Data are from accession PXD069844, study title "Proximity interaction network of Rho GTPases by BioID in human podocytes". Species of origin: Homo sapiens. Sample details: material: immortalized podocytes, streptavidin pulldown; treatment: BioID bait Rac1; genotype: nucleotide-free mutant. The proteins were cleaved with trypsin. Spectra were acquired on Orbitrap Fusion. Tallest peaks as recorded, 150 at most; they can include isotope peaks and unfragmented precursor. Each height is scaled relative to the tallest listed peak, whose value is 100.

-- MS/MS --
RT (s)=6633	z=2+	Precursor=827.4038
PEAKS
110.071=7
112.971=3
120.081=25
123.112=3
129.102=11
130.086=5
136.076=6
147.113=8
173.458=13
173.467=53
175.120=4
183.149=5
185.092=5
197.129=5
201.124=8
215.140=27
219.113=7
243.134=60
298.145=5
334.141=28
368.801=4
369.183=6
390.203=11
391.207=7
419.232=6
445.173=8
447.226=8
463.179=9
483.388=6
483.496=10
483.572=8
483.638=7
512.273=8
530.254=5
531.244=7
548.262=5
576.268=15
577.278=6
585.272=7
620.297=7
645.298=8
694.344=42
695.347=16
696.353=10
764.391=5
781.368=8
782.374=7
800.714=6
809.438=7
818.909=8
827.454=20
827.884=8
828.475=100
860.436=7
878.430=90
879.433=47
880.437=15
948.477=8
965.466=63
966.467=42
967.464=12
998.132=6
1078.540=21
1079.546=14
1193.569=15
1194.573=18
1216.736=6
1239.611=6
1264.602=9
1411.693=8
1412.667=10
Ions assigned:
mz,ion
120.08,immonium F
129.10,y_1-H2O
130.09,y_1-NH3
147.11,y_1
185.09,int SP
201.12,int LS
215.14,a_2
219.11,int FA
243.13,b_2
334.14,int FAD
390.20,b_3
447.23,int FADL
576.27,b_5
694.34,y_6
695.35,y_6+i
696.35,y_6+2i
781.37,y_7
782.37,y_7+i
818.91,precursor-NH3²⁺
878.43,y_8
879.43,y_8+i
880.44,y_8+2i
965.47,y_9
966.47,y_9+i
967.46,y_9+2i
1078.54,y_10
1079.55,y_10+i
1193.57,y_11
1194.57,y_11+i
1264.60,y_12
1411.69,y_13
Likeliest peptide: IEFADLSPSPSSFEK [99%]
Modifications: none | Formula: C75H112N16O26 | Monoisotopic mass: 1652.7934 Da | Precursor mass error: -0.2 ppm | Share of listed intensity explained: 61% | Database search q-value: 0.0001 | Protein match: FYVE, RhoGEF and PH domain-containing protein 6 (FGD6, Q6ZV73) | Precursor neutral mass: 1652.793 Da | Residues whose order the peaks leave open: I1-E2, P10-E14